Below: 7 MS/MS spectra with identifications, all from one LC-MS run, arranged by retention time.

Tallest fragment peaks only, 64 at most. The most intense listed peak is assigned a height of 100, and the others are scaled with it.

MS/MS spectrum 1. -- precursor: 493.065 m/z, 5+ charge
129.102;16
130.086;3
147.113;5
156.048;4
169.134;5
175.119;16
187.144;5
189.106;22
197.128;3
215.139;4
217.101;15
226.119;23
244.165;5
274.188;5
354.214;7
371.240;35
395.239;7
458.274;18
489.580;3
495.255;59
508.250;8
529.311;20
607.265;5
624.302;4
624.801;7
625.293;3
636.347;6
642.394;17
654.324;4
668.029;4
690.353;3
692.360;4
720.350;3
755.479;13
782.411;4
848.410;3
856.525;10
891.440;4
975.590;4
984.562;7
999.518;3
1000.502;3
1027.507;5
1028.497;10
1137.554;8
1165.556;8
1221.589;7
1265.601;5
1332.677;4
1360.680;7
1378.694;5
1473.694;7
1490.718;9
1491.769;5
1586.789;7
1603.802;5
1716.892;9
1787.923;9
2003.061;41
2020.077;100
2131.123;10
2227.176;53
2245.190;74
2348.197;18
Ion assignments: internal-PV-CO 169.134; y1+ 175.119; internal-TL-CO 187.144; a2+ 189.106; internal-PV 197.128; internal-TL 215.139; b2+ 217.101; internal-PQ 226.119; y2+ 274.188; y3-NH3+ 354.214; y3+ 371.240; y4+ 458.274; y5+ 529.311; y6+ 642.394; y7+ 755.479; y8+ 856.525; y17-NH3+ 2003.061; y17+ 2020.077; y18-NH3+ 2131.123; y19-H2O+ 2227.176; y19+ 2245.190; y20+ 2348.197
Possible sequences: {"ICPQPEEHRIQHHTLLASPVR": "firm"}
PTMs: none; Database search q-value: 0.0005; Protein match: Alpha-2-macroglobulin (A2M, Q7SIH1)

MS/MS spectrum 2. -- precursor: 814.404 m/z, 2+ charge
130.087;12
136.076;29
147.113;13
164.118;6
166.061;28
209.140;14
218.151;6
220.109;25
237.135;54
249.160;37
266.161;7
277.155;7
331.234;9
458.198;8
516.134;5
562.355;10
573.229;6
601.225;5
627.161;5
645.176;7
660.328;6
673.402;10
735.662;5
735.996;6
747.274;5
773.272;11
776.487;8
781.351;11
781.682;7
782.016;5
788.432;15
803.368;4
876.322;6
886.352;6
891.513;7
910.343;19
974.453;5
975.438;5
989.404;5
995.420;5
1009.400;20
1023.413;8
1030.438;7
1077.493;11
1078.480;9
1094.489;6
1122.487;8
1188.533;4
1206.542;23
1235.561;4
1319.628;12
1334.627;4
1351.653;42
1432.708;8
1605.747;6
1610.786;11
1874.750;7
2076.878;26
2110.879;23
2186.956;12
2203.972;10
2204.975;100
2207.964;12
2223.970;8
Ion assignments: y1-NH3+ 130.087; immonium Y 136.076; y1+ 147.113; a2+ 249.160; b2+ 277.155; y5+ 562.355; y7+ 776.487; y8+ 891.513; y12-NH3+ 1334.627; y12+ 1351.653
Possible sequences: {"YICDNQDTISSKLK": "good"}
PTMs: none; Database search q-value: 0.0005; Protein match: Albumin (ALB, P02769)
Looks chimeric with: VHKECCHGDLLECADDRADLAK (3+, m/z 814.37): y2+ 218.151; b2+ 237.135; y3+ 331.234; y6+ 673.402; y7+ 788.432; b9+ 1009.400; y10+ 1077.493; b10+ 1122.487; y11+ 1206.542; b11+ 1235.561; y12+ 1319.628; y13+ 1432.708; y19+ 2076.878; b19+ 2110.879; y20+ 2204.975; b20+ 2223.970

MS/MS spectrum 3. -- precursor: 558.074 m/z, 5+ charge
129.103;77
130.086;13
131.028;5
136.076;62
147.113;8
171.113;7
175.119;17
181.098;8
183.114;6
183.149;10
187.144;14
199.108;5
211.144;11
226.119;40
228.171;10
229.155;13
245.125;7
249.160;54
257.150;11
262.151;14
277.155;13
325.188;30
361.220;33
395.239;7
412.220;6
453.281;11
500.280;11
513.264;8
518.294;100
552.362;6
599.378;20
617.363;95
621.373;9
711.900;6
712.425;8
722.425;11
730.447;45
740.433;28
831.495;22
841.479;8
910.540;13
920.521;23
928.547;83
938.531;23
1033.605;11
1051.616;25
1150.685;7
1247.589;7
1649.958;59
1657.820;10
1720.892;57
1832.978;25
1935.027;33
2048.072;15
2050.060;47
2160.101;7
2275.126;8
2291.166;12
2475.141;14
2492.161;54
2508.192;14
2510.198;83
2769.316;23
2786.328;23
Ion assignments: y1-H2O+ 129.103; y1-NH3+ 130.086; immonium Y 136.076; y1+ 147.113; a2+ 249.160; b2+ 277.155; y5+ 599.378; b22-NH3++ 1247.589; y15+ 1720.892; y17+ 1935.027; y18+ 2050.060; y19-H2O+ 2160.101; y20-NH3+ 2275.126; y22+ 2510.198
Possible sequences: {"YICDNQDTISSKLKECCDKPLLEK": "good"}
PTMs: none; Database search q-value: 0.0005; Protein match: Albumin (ALB, P02769)

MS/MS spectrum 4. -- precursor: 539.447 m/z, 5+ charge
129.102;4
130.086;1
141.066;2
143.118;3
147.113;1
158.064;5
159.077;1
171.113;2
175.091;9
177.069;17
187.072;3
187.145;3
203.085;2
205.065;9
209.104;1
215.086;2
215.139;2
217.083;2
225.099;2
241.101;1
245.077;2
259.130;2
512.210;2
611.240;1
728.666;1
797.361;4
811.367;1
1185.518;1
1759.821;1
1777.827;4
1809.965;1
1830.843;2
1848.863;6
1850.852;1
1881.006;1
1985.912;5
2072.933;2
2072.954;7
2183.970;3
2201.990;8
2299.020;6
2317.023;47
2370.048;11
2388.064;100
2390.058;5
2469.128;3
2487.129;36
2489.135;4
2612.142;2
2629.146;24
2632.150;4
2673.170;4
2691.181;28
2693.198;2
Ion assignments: y1-H2O+ 129.102; y1-NH3+ 130.086; y1+ 147.113; a2+ 177.069; b2+ 205.065; y22+++ 797.361; y7+ 811.367; y17+ 1850.852; b21-H2O+ 2183.970; b21+ 2201.990; y22+ 2390.058; y23+ 2489.135; precursor+ 2693.198
Possible sequences: {"TCVADESHAGCEKSLHTLFGDELCK": "good"}
PTMs: none; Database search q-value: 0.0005; Protein match: Albumin (ALB, P02769)

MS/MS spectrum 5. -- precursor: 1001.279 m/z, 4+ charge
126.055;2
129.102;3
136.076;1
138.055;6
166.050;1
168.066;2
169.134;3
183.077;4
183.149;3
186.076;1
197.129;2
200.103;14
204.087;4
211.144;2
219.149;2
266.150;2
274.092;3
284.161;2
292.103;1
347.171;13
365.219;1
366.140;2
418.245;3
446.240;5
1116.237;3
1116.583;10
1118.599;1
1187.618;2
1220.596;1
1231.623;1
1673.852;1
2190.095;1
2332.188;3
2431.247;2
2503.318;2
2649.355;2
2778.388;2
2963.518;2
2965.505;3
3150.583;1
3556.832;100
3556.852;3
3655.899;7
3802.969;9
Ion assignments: y1-H2O+ 129.102; b2-NH3+ 183.077; b2+ 200.103; internal-PVS-H2O 266.150; internal-PVS 284.161; b3+ 347.171; a4+ 418.245; b4+ 446.240; y32+++ 1116.237; y11+ 1231.623; y32++ 1673.852; y20+ 2190.095; y22+ 2332.188; y23+ 2431.247; y25+ 2649.355; y26+ 2778.388; b29-H2O+ 2965.505; y30+ 3150.583; y34+ 3556.852; b35+ 3655.899; y36+ 3802.969
Possible sequences: {"AQFVPLPVSVSVEFAVAATDCIAKEVVDPTKCNLLAEK": "good"}
PTMs: none; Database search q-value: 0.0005; Protein match: Alpha-2-HS-glycoprotein (AHSG, P12763)

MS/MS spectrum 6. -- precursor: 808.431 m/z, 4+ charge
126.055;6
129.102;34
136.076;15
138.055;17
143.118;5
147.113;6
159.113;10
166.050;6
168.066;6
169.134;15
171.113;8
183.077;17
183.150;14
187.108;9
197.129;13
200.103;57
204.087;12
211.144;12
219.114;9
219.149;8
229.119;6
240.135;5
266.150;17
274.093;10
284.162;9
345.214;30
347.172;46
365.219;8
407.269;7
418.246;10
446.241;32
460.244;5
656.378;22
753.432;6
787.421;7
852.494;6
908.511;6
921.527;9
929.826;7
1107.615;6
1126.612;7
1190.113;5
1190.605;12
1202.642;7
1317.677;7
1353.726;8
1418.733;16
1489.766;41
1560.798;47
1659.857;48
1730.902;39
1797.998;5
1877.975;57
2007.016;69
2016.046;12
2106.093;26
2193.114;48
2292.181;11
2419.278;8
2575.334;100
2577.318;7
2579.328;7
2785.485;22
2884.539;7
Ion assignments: y1-H2O+ 129.102; internal-AV-CO 143.118; y1+ 147.113; internal-VS-CO 159.113; internal-VP-CO 169.134; internal-AV 171.113; b2-NH3+ 183.077; internal-PL-CO 183.150; internal-VS 187.108; internal-VP 197.129; b2+ 200.103; internal-PL 211.144; internal-FA 219.114; internal-VE 229.119; internal-PVS-H2O 266.150; internal-PVS 284.162; y3+ 345.214; b3+ 347.172; internal-VPLP 407.269; a4+ 418.246; b4+ 446.241; y4+ 460.244; b6+ 656.378; b7+ 753.432; y7+ 787.421; b8+ 852.494; b9-H2O+ 921.527; b11-H2O+ 1107.615; y23++ 1190.113; y23++ iso1 1190.605; y11+ 1202.642; y12+ 1317.677; y13+ 1418.733; y14+ 1489.766; y15+ 1560.798; y16+ 1659.857; y17+ 1730.902; y18+ 1877.975; y19+ 2007.016; y20+ 2106.093; y21+ 2193.114; y22+ 2292.181; y25+ 2575.334; y27+ 2785.485; y28+ 2884.539
Possible sequences: {"AQFVPLPVSVSVEFAVAATDCIAKEVVDPTK": "firm"}
PTMs: none; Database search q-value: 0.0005; Protein match: Alpha-2-HS-glycoprotein (AHSG, P12763)

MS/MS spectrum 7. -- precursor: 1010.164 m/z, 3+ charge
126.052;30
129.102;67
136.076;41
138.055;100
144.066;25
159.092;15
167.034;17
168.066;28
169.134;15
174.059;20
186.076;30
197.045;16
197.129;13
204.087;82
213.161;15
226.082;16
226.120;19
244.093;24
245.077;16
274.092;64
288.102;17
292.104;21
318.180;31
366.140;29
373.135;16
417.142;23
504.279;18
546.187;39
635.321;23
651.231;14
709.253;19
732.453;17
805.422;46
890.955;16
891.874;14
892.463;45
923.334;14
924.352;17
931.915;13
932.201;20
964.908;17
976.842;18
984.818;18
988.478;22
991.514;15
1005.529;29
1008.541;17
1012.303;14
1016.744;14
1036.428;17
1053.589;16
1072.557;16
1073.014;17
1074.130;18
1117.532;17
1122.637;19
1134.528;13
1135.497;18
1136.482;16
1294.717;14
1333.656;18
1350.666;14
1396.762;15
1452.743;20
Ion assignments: y1-H2O+ 129.102; immonium Y 136.076; b1+ 174.059; y3+ 318.180; y5+ 504.279; y6+ 635.321; y8+ 805.422; y9+ 892.463; y10+ 1005.529; b9+ 1136.482; y13-NH3+ 1333.656; y13+ 1350.666
Possible sequences: {"[Acetyl]-MDEEYDVIVLGTGLTECILSGIMSVNGK": "good"}
PTMs: acetylation on the N-terminus; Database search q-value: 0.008; Protein match: Rab GDP dissociation inhibitor (GDI1, A0A0D9RYQ9)

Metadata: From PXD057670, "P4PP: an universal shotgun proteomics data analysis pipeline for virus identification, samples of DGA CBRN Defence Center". Experimental condition: strain: Vero; material: cell culture supernatant; extract: SP3 bead-based trypsin digest. Digested with trypsin. The mass spectrometer was Q Exactive.